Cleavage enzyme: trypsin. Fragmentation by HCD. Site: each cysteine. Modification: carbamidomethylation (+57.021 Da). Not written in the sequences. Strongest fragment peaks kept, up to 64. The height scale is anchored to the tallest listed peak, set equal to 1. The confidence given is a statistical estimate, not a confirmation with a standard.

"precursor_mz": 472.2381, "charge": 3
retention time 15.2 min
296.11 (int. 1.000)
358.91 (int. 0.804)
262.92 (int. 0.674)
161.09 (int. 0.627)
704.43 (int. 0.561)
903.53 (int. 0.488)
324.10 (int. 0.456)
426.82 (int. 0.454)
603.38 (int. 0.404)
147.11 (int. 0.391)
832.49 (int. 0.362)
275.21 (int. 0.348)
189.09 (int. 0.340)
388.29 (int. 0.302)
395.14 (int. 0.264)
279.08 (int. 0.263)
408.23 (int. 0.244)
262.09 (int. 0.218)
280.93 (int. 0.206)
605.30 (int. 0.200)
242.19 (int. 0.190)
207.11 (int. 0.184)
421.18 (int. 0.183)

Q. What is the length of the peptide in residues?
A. 12 residues.

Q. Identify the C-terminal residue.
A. Lysine (K)

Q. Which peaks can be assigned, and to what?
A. 147.11 = y1 +K, 275.21 = y2 +K, 388.29 = y3 +I, 603.38 = y5 +SQ, 704.43 = y6 +T, 832.49 = y7 +Q, 903.53 = y8 +A, 189.09 = b2 +ST, 408.23 = y7-NH3++, 605.30 = y10-NH3++, 161.09 = a2, 242.19 = internal IK, 262.09 = internal TC, 296.11 = internal CY-CO, 324.10 = internal CY, 395.14 = internal CYA

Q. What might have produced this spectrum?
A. STCYAQTSQIKK
Posterior probability: 0.99